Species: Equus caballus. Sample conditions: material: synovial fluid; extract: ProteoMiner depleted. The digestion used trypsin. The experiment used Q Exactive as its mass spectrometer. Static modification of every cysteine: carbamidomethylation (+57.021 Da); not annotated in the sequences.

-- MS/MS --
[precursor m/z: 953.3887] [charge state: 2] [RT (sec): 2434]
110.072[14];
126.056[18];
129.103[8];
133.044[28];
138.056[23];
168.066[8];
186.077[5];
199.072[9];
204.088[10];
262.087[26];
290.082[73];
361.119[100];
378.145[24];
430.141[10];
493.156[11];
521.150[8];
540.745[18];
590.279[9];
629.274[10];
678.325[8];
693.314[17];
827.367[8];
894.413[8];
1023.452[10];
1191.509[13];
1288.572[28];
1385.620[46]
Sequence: CEACPPGYSGPTHEGVGM (high, 90%)
Elemental formula: C78H116N22O28S3 | Calculated monoisotopic mass: 1904.7492 Da | Precursor mass error: +7.2 ppm | Bond coverage: 6 of 17 | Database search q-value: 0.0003 | From protein: Cartilage oligomeric matrix protein (COMP, F6U3D3) | Position in protein: 155-172 | Species: Equus caballus | Cleavage: one end was not made by the enzyme | Residues the ladder does not order: C1-E2, G7-T12, H13-M18
Assignments: 361.119 = b3 | 290.082 = b2 | 1385.620 = y14 | 133.044 = a1 | 1288.572 = y13 | 262.087 = a2 | 693.314 = y14++ | 110.072 = imm(H) | 1191.509 = y12 | 493.156 = a4 | 629.274 = y6 | 521.150 = b4